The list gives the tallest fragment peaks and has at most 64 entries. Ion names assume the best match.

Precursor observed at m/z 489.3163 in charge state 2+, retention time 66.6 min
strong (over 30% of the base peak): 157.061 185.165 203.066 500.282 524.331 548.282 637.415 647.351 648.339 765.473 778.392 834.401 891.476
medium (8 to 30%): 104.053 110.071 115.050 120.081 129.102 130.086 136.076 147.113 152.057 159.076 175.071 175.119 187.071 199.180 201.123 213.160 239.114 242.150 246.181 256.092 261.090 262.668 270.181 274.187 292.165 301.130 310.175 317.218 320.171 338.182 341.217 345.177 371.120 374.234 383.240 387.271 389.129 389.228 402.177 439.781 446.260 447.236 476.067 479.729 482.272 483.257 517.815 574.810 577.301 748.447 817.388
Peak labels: H immonium (110.071), y1 (175.119), a2 (185.165), b2 (213.160), y4++ (262.668), y2 (274.187), b3 (341.217), y6++ (383.240), y3 (387.271), y7++ (439.781), y4 (524.331), y5 (637.415), y6-NH3 (748.447), y6 (765.473)
Best hit: VIQLHLVR (0.99)
Modified residues: none | Calculated monoisotopic mass: 976.6182 Da | Mass error: -0.1 ppm | Matched intensity: 30% | Bonds covered: 7 of 7 | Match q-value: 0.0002 | Protein match: Chalcone-flavonone isomerase family protein (CHLRE_12g517100v5, A0A2K3D3T8) | Precursor neutral mass: 976.618 Da
Looks chimeric with: SDDTGVLMVTHYK, charge 3, m/z 489.24; its peaks: y1 (147.113), b2 (203.066), y2 (310.175), y3 (447.236), y4 (548.282), y5 (647.351), y6 (778.392), y7 (891.476)

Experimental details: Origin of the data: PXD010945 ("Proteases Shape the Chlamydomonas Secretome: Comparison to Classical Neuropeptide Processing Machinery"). Sample from Chlamydomonas reinhardtii. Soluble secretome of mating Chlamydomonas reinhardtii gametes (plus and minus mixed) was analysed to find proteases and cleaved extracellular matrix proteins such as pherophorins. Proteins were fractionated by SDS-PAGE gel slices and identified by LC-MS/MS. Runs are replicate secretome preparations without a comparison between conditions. Sample conditions: material: soluble secretome of mating gametes; extract: SDS-PAGE gel slice, tryptic digest. Enzyme: trypsin. Mass spectrometer used: Orbitrap Fusion.